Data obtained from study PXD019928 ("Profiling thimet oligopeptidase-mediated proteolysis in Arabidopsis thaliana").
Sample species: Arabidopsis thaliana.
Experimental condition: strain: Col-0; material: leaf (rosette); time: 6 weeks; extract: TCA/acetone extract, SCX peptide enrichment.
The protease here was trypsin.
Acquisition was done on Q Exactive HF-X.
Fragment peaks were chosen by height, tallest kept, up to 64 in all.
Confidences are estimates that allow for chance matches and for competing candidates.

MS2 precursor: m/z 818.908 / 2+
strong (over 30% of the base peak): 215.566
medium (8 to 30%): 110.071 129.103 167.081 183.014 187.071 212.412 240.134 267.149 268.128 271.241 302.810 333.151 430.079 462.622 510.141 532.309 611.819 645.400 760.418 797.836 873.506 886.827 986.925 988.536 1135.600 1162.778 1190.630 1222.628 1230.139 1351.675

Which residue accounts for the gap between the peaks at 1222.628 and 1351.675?
The gap is 129.047, which matches glutamate (E), residue mass 129.043.

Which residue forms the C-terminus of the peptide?
Lysine [K].

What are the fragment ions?
1222.628 (y10+); 532.309 (y4+); 129.103 (y1-H2O+); 988.536 (y8+); 187.071 (b2+); 268.128 (b3-H2O+); 760.418 (y6+); 873.506 (y7+); 1135.600 (y9+); 645.400 (y5+); 1351.675 (y11+); 611.819 (y10++)

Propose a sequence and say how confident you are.
EGVESFDIDIKEQK
Chance of being right: 99%

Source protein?
Copper transport protein CCH (CCH, O82089), residues 28 to 41 (shared; other genes: 1).